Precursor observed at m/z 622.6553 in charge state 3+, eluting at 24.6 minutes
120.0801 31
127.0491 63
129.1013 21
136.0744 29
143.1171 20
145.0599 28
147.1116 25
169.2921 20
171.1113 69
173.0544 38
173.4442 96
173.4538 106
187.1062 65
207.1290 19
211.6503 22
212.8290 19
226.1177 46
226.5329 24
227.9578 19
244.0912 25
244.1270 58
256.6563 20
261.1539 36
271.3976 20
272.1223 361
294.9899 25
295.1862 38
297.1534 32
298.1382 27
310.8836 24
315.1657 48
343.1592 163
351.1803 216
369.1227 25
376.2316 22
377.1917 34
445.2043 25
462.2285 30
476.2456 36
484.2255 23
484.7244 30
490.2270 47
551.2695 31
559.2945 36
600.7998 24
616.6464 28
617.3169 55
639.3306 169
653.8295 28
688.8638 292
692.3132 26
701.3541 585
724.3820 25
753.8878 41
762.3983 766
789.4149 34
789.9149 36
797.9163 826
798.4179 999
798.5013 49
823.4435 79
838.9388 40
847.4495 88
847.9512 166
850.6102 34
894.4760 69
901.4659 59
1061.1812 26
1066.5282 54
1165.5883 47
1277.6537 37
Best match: GDVAFVKHQ(-nh3)TVPQNTGGK [0.70]
Neutral mass: 1864.944 Da
Peak annotations:
y1: 147.1116
y3: 261.1539
y5: 476.2456
y7: 701.3541
y7++: 351.1803
y9: 901.4659
y12: 1277.6537
y12++: 639.3306
y13++: 688.8638
y14++: 762.3983
y15++: 797.9163
y16++: 847.4495
b2: 173.0544
b3: 272.1223
b4: 343.1592
b5: 490.2270
b10: 1066.5282
b11: 1165.5883
y1-H2O: 129.1013
y2-NH3: 187.1062
y14-NH3++: 753.8878
y16-NH3++: 838.9388
a2: 145.0599
a3: 244.1270
a4: 315.1657
a5: 462.2285
parent-H2O+++: 616.6464
int. VA-CO: 143.1171
int. VA: 171.1113
int. PQ: 226.1177
int. KHQ(-nh3): 377.1917
imm F: 120.0801
y15++ iso1: 798.4179
y16++ iso1: 847.9512

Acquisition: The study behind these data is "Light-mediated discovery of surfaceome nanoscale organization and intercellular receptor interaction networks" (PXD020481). Development of LUX-MS, a light-triggered singlet oxygen generator proximity-labelling method for mapping cell surface protein interactions. These runs are the in vitro calibration experiment: SOG-coupled human transferrin was illuminated or kept in the dark, with or without biocytin-hydrazide, to find the light-induced amino acid modifications and their capture by hydrazide. Sample conditions: organism: Homo sapiens; material: purified holo-transferrin coupled to thiorhodamine singlet oxygen generator; biocytin-hydrazide: none; method: nanoLC reversed phase C18, Orbitrap Fusion Lumos, data-dependent acquisition. The digestion used trypsin. Fragmentation was carried out by HCD.